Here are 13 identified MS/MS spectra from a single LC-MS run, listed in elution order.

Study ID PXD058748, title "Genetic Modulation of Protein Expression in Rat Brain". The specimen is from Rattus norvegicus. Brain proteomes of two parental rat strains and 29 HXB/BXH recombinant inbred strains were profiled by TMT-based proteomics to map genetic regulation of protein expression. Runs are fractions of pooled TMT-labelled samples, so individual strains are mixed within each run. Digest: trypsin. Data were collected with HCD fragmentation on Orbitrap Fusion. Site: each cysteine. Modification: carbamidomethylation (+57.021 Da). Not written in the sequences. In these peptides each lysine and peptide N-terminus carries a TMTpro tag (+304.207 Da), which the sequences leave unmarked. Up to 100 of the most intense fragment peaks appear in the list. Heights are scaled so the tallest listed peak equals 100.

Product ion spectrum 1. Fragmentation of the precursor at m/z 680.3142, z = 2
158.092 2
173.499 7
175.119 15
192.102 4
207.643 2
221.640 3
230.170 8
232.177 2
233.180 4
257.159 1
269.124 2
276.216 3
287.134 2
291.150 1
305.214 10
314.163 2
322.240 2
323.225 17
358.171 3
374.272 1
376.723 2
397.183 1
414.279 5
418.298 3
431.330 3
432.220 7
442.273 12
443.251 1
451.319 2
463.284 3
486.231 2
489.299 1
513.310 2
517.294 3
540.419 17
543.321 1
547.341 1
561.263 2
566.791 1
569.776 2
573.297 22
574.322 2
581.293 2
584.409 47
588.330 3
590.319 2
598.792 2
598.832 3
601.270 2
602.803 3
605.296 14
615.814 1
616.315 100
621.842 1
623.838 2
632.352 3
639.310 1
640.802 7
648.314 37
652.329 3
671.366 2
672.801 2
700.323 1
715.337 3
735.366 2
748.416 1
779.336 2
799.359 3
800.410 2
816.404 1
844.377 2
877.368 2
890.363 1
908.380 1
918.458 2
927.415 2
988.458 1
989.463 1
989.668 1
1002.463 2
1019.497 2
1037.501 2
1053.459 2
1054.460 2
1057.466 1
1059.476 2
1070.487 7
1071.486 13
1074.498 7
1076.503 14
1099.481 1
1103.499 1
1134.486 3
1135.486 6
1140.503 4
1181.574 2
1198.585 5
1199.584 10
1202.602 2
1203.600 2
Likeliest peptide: M(+15.99)EAM(+15.99)EQER (90%)
Fragment annotation:
175.12  y1
432.22  y3
561.26  y4
779.34  y6
908.38  y7
581.29  b2
652.33  b3
799.36  b4
158.09  y1-NH3
287.13  y2-NH3
715.34  y6-CH4SO
844.38  y7-CH4SO
890.36  y7-H2O
517.29  b2-CH4SO
588.33  b3-CH4SO
735.37  b4-CH4SO
648.31  parent-CH4SO++
305.21  cleaved tag

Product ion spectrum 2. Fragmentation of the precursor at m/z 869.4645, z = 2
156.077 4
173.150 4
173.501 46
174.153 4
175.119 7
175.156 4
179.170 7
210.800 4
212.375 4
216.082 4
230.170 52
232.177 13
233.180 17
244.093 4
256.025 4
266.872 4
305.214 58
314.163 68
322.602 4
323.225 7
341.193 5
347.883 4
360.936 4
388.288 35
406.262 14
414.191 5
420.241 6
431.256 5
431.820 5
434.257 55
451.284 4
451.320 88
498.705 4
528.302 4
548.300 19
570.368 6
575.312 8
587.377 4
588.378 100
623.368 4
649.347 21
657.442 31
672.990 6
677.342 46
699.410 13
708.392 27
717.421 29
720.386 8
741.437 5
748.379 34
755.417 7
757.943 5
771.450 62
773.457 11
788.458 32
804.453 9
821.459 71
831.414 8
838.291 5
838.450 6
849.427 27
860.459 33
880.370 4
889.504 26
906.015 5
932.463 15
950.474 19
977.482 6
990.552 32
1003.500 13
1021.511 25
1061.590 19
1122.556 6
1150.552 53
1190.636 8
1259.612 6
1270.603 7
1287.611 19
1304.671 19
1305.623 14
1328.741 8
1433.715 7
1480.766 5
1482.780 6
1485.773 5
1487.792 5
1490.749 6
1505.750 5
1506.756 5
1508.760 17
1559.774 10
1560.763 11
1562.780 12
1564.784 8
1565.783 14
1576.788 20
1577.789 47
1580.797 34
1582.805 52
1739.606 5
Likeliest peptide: ENEATTAEHK (99%)
Fragment annotation:
451.32  y1
588.38  y2
717.42  y3
788.46  y4
889.50  y5
990.55  y6
1061.59  y7
1190.64  y8
1304.67  y9
434.26  b1
548.30  b2
677.34  b3
748.38  b4
849.43  b5
950.47  b6
1021.51  b7
1150.55  b8
1287.61  b9
570.37  y2-H2O
699.41  y3-H2O
831.41  b5-H2O
932.46  b6-H2O
1003.50  b7-H2O
406.26  a1
649.35  a3
720.39  a4
1122.56  a8
1259.61  a9
860.46  parent-H2O++
244.09  internal-NE
305.21  cleaved tag

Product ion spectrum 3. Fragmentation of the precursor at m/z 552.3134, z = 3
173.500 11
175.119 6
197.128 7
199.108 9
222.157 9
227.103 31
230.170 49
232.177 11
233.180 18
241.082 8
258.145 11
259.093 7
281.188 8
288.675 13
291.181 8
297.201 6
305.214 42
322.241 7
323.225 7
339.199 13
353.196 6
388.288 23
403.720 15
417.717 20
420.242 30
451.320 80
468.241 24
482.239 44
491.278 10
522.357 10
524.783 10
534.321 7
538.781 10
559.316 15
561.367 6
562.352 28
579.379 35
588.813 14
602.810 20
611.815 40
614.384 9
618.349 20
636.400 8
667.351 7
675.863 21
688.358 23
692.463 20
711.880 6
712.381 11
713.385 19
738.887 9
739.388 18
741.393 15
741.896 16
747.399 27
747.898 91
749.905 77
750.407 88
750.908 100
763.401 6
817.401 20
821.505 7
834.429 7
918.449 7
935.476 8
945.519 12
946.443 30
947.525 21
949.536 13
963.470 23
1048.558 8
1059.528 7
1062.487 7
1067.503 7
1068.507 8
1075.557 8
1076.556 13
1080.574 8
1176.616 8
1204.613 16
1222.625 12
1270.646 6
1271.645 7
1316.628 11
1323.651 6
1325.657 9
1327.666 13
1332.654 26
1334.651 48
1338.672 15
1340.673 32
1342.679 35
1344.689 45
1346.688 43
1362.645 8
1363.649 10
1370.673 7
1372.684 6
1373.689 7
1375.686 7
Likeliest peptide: DREEEIQK (99%)
Fragment annotation:
451.32  y1
579.38  y2
692.46  y3
821.51  y4
618.35  y7++
420.24  b1
288.68  b2++
353.20  b3++
834.43  b4
417.72  b4++
963.47  b5
482.24  b5++
1076.56  b6
538.78  b6++
1204.61  b7
602.81  b7++
561.37  y2-H2O
562.35  y2-NH3
559.32  b2-NH3
688.36  b3-NH3
817.40  b4-NH3
946.44  b5-NH3
1059.53  b6-NH3
935.48  a5
1048.56  a6
1176.62  a7
305.21  cleaved tag

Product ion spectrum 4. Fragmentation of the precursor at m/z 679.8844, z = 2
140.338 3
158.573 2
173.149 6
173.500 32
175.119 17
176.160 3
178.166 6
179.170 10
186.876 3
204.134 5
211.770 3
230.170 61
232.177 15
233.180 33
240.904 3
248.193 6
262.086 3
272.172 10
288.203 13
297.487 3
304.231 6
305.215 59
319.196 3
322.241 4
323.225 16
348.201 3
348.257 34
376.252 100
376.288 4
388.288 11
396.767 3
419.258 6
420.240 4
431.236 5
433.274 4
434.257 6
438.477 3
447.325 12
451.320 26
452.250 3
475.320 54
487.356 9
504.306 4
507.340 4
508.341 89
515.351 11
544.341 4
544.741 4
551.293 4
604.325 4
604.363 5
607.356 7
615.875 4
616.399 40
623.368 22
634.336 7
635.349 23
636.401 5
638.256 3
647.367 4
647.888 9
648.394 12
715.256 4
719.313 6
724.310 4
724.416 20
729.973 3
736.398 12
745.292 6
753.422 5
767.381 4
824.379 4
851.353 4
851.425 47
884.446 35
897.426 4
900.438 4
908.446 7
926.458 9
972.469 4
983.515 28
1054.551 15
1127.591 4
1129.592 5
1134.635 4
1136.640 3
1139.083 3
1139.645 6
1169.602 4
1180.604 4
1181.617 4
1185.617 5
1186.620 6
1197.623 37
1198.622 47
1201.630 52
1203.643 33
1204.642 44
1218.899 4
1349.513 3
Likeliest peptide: AVCTDGK (99%)
Fragment annotation:
451.32  y1
508.34  y2
623.37  y3
724.42  y4
884.45  y5
983.52  y6
376.25  b1
475.32  b2
635.35  b3
736.40  b4
851.43  b5
908.45  b6
348.26  a1
447.33  a2
607.36  a3
305.22  cleaved tag

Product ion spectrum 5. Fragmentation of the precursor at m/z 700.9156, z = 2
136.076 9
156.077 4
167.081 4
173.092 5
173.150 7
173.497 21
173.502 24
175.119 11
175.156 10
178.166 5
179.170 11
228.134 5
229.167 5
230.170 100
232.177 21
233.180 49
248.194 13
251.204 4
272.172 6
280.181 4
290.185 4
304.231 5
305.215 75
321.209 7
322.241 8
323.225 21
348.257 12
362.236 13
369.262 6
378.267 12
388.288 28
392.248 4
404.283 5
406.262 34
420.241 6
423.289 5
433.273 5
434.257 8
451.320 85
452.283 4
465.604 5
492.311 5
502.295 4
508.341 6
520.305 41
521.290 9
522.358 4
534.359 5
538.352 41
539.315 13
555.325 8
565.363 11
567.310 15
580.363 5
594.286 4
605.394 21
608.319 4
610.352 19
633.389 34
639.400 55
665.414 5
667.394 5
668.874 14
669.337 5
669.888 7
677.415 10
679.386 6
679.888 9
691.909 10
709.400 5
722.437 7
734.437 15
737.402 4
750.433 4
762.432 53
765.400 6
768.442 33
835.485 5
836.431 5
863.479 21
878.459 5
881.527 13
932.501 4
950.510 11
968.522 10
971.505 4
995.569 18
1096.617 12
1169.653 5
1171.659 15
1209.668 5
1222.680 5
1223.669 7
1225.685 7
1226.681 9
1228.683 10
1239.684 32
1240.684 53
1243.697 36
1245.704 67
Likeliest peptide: TNLETSK (99%)
Fragment annotation:
451.32  y1
538.35  y2
639.40  y3
768.44  y4
881.53  y5
995.57  y6
406.26  b1
520.31  b2
633.39  b3
762.43  b4
863.48  b5
950.51  b6
750.43  y4-H2O
502.30  b2-H2O
932.50  b6-H2O
378.27  a1
492.31  a2
605.39  a3
734.44  a4
835.49  a5
691.91  parent-H2O++
305.22  cleaved tag

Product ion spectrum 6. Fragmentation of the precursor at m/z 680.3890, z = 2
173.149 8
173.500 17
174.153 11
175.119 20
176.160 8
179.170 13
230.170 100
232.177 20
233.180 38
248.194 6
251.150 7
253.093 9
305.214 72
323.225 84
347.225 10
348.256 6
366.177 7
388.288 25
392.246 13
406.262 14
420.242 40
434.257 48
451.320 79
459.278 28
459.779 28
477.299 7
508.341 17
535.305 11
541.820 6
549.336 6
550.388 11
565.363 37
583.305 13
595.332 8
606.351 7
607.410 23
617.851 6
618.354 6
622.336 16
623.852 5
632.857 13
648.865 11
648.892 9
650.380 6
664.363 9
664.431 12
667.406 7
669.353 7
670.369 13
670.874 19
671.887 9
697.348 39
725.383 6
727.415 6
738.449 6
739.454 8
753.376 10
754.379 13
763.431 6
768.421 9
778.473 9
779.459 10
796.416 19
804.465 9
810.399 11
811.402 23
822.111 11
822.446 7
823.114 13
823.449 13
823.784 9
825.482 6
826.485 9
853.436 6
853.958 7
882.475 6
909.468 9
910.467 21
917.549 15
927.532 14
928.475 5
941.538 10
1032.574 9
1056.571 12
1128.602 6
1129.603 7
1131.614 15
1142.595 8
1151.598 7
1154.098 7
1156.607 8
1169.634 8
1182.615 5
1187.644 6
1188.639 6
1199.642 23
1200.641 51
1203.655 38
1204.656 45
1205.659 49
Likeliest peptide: ETSMGVK (90%)
Fragment annotation:
451.32  y1
550.39  y2
607.41  y3
738.45  y4
825.48  y5
434.26  b1
535.31  b2
622.34  b3
753.38  b4
810.40  b5
909.47  b6
406.26  a1
725.38  a4
305.21  cleaved tag

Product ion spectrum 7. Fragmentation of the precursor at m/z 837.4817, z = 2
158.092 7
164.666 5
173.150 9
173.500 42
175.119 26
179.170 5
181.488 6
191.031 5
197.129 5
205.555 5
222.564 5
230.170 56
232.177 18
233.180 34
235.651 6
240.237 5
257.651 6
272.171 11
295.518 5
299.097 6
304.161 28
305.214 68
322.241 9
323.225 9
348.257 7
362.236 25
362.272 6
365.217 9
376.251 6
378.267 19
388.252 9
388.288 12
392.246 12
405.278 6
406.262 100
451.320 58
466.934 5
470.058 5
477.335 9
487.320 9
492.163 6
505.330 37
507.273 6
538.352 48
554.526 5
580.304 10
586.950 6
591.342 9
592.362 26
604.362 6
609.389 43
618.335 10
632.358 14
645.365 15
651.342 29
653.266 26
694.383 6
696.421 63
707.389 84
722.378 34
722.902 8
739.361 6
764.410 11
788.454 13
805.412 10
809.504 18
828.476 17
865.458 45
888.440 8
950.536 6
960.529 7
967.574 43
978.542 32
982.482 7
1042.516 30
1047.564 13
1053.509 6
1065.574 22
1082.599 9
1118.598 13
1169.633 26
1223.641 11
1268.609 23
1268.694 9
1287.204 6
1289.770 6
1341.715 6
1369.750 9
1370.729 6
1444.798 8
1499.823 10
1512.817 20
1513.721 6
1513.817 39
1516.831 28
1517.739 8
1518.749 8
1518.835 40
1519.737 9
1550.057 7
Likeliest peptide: TVSDGTISASK (99%)
Fragment annotation:
451.32  y1
538.35  y2
609.39  y3
696.42  y4
809.50  y5
967.57  y7
1082.60  y8
1169.63  y9
1268.69  y10
406.26  b1
505.33  b2
592.36  b3
707.39  b4
764.41  b5
865.46  b6
978.54  b7
1065.57  b8
1223.64  b10
487.32  b2-H2O
960.53  b7-H2O
1047.56  b8-H2O
1118.60  b9-H2O
378.27  a1
477.34  a2
828.48  parent-H2O++
305.21  cleaved tag

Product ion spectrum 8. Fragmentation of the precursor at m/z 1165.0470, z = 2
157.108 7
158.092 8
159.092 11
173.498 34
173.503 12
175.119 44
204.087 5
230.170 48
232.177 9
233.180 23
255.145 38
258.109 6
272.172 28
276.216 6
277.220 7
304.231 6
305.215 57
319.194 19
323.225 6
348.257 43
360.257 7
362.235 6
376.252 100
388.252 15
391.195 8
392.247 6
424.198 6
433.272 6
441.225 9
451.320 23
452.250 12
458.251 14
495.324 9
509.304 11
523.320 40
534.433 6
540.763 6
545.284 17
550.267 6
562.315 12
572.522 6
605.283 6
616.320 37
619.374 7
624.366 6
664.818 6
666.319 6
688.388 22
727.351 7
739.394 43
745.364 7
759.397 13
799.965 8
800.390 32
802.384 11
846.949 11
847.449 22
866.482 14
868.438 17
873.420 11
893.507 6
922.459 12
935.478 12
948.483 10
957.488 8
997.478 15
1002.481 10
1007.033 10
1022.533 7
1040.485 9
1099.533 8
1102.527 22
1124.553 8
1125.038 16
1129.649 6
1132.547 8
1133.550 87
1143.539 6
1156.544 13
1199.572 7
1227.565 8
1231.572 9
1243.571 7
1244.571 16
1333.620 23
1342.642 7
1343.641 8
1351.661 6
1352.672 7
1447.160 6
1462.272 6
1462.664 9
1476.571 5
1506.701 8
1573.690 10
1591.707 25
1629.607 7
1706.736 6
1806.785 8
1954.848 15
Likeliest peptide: AFTDEETETQAGEASWPR (99%)
Fragment annotation:
175.12  y1
272.17  y2
458.25  y3
545.28  y4
616.32  y5
745.36  y6
802.38  y7
873.42  y8
1102.53  y10
1231.57  y11
1806.79  y16
376.25  b1
523.32  b2
624.37  b3
739.39  b4
868.44  b5
997.48  b6
1227.57  b8
157.11  y1-H2O
158.09  y1-NH3
255.15  y2-NH3
441.23  y3-NH3
727.35  y6-H2O
1573.69  y14-NH3
348.26  a1
495.32  a2
1199.57  a8
1156.54  parent-NH3++
258.11  internal-AGE
159.09  W immonium
305.22  cleaved tag
Apparently also in the isolation window: M(+15.99)AGNEYVGFSNATFQSER (2+), giving y3 391.20, y5 666.32, y11 1243.57, y12 1342.64

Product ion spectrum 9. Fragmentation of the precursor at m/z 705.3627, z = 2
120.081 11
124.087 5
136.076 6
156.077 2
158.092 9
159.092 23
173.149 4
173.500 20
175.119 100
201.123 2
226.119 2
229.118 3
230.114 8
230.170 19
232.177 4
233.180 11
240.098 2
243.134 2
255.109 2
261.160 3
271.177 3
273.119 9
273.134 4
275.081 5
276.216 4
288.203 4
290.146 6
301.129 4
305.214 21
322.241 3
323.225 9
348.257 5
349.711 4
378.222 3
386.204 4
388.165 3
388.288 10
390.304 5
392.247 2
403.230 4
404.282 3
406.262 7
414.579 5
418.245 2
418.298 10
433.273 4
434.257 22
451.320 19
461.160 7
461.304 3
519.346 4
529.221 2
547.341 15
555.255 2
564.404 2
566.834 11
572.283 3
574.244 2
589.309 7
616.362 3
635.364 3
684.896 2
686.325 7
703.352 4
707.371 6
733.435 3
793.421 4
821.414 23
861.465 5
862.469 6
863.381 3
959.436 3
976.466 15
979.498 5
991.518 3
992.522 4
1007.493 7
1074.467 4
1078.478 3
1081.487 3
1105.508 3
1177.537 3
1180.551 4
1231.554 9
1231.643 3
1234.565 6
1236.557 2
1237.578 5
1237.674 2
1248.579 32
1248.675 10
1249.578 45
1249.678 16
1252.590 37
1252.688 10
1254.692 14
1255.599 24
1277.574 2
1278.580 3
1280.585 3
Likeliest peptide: ELCNWLDR (99%)
Fragment annotation:
175.12  y1
290.15  y2
403.23  y3
589.31  y4
703.35  y5
863.38  y6
976.47  y7
434.26  b1
547.34  b2
707.37  b3
821.41  b4
1007.49  b5
158.09  y1-NH3
273.12  y2-NH3
386.20  y3-NH3
572.28  y4-NH3
686.33  y5-NH3
959.44  y7-NH3
406.26  a1
519.35  a2
793.42  a4
979.50  a5
388.17  internal-LCN
461.16  internal-CNW
574.24  internal-LCNW
159.09  W immonium
305.21  cleaved tag

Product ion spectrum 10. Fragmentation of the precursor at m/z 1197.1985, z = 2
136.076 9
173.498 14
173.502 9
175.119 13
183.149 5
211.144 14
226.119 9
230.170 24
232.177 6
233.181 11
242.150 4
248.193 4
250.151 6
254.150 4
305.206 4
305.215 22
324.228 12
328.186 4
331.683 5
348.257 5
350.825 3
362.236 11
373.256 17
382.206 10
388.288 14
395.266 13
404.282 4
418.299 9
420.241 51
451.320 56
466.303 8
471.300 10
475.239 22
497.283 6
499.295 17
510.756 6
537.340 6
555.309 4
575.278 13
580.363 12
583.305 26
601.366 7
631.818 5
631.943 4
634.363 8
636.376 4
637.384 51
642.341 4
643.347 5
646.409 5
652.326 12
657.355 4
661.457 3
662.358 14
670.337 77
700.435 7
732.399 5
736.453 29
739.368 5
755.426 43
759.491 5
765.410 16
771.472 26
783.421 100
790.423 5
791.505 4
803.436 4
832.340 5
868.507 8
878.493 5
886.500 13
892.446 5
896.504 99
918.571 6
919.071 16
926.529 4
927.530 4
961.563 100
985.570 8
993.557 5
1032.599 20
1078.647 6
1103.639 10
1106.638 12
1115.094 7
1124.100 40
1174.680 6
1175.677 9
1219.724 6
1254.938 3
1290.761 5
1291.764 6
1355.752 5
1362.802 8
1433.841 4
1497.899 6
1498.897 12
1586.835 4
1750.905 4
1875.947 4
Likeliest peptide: DYSLLPLLAAAPQVGEK (99%)
Fragment annotation:
451.32  y1
580.36  y2
637.38  y3
736.45  y4
961.56  y6
1032.60  y7
1103.64  y8
1174.68  y9
1497.90  y12
420.24  b1
583.31  b2
670.34  b3
783.42  b4
896.50  b5
993.56  b6
1106.64  b7
1219.72  b8
1290.76  b9
652.33  b3-H2O
765.41  b4-H2O
878.49  b5-H2O
555.31  a2
642.34  a3
755.43  a4
868.51  a5
1078.65  a7
183.15  internal-LP-CO
211.14  internal-LP
226.12  internal-PQ
324.23  internal-LLP
382.21  internal-PQVG
395.27  internal-PLLA
466.30  internal-PLLAA
537.34  internal-PLLAAA
136.08  Y immonium
305.22  cleaved tag
1291.76  b9 isotope

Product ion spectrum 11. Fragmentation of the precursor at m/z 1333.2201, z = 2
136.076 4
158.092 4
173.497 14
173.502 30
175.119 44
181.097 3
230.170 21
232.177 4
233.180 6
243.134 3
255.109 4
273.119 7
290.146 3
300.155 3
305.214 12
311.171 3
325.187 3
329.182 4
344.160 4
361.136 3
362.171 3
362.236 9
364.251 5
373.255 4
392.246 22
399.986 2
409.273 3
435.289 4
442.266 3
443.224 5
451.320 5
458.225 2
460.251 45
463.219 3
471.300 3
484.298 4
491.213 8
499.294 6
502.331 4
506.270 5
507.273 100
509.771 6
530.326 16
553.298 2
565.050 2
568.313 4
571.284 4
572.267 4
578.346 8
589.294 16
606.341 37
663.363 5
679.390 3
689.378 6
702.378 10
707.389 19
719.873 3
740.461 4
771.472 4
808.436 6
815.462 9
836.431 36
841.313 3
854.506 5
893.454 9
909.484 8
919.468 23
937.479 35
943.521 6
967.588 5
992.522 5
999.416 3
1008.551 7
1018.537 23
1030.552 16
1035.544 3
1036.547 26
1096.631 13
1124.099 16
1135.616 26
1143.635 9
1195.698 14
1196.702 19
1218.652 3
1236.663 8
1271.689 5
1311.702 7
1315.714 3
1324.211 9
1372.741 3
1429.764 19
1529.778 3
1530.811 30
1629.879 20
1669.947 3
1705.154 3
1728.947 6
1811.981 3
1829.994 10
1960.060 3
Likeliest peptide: SDVTETVVTGTQLSQLIEGLDR (99%)
Fragment annotation:
175.12  y1
290.15  y2
460.25  y4
589.29  y5
702.38  y6
815.46  y7
943.52  y8
1030.55  y9
1143.64  y10
1271.69  y11
1372.74  y12
1429.76  y13
1530.81  y14
1629.88  y15
1728.95  y16
1829.99  y17
392.25  b1
507.27  b2
606.34  b3
707.39  b4
836.43  b5
937.48  b6
1036.55  b7
1135.62  b8
1236.66  b9
158.09  y1-NH3
273.12  y2-NH3
443.22  y4-NH3
571.28  y5-H2O
572.27  y5-NH3
1811.98  y17-H2O
689.38  b4-H2O
919.47  b6-H2O
1018.54  b7-H2O
1218.65  b9-H2O
364.25  a1
578.35  a3
679.39  a4
808.44  a5
909.48  a6
1008.55  a7
1324.21  parent-H2O++
243.13  internal-IE
300.16  internal-IEG
311.17  internal-QLS-H2O
329.18  internal-QLS
442.27  internal-LSQL
305.21  cleaved tag

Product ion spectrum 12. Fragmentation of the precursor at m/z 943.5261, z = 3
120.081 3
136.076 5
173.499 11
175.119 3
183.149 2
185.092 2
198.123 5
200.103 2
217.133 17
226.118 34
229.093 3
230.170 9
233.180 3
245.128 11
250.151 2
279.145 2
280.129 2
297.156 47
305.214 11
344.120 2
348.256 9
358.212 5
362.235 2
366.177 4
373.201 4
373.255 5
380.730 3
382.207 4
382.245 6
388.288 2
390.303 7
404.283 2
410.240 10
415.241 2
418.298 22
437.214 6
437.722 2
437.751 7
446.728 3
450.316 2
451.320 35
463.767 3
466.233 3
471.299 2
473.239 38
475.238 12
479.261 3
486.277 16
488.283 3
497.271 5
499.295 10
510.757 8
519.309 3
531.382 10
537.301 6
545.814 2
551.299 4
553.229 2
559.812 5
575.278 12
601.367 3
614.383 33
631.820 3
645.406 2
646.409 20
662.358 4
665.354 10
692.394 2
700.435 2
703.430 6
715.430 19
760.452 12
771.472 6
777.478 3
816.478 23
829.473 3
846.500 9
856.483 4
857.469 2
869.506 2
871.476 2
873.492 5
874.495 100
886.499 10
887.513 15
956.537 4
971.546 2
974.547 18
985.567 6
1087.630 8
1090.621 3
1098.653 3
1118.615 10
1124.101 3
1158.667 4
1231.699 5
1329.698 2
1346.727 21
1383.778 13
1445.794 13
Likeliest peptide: ILDGGNPFLDVPQALSATTYK (99%)
Fragment annotation:
451.32  y1
614.38  y2
715.43  y3
816.48  y4
887.51  y5
974.55  y6
1087.63  y7
1158.67  y8
1383.78  y10
692.39  y10++
418.30  b1
531.38  b2
646.41  b3
703.43  b4
760.45  b5
874.50  b6
971.55  b7
1118.62  b8
1231.70  b9
1346.73  b10
1445.79  b11
869.51  y5-H2O
956.54  y6-H2O
479.26  y6-NH3++
856.48  b6-H2O
857.47  b6-NH3
1329.70  b10-NH3
390.30  a1
846.50  a6
1090.62  a8
198.12  internal-PQ-CO
200.10  internal-QA
217.13  internal-PF-CO
226.12  internal-PQ
229.09  internal-GGN
245.13  internal-PF
297.16  internal-PQA
344.12  internal-DGGN
358.21  internal-PFL
410.24  internal-PQAL
473.24  internal-PFLD
497.27  internal-PQALS
120.08  F immonium
136.08  Y immonium
305.21  cleaved tag

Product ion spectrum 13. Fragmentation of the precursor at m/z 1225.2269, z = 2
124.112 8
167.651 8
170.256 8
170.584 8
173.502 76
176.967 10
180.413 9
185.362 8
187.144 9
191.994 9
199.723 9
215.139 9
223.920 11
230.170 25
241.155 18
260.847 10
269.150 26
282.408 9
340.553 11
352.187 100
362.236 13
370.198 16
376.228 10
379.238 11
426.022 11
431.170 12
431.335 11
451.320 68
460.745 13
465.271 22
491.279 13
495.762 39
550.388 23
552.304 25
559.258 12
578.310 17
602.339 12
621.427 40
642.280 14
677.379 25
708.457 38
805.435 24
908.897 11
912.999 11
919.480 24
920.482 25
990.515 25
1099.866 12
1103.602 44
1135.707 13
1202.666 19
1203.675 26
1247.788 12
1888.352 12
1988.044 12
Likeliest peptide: GESVQNALVLAELLSAVK (99%)
Fragment annotation:
451.32  y1
550.39  y2
621.43  y3
708.46  y4
1247.79  y9
362.24  b1
491.28  b2
578.31  b3
677.38  b4
805.44  b5
919.48  b6
990.52  b7
1103.60  b8
1202.67  b9
920.48  b6 isotope
1203.68  b9 isotope